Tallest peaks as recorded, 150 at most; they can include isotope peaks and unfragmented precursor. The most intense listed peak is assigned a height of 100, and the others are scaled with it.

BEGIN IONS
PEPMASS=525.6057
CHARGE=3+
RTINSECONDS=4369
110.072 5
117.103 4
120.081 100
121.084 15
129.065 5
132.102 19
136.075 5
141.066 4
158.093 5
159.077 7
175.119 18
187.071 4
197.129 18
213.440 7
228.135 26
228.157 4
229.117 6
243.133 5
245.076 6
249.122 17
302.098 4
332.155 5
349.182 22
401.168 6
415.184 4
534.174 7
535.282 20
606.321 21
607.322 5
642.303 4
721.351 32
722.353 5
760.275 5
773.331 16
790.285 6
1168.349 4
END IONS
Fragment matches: 175.119 (y1 +R), 349.182 (y3 +SS), 535.282 (y5 +SV), 606.321 (y6 +A), 721.351 (y7 +D), 228.135 (b2 +VQ), 642.303 (b6), 158.093 (y1-NH3), 332.155 (y3-NH3), 302.098 (internal-ADD), 401.168 (internal-ADDV), 415.184 (internal-IADD), 607.322 (y6 M+1), 722.353 (y7 M+1)
Leading candidate: VQIADDVIDASVSSR
Match probability: 0.99
Precursor error: +0.3 ppm
Share of listed intensity explained: 40%
Bonds covered: 7 of 14
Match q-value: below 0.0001
Order not shown by the fragments: V1-Q2, I3-D6, V7-I8, S11-V12

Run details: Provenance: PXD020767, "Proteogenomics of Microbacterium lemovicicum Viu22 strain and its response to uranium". The sample originates from Microbacterium sp. LEw-1055. Experimental condition: strain: Viu22. Proteins were digested with trypsin. Analysis was carried out on Q Exactive HF.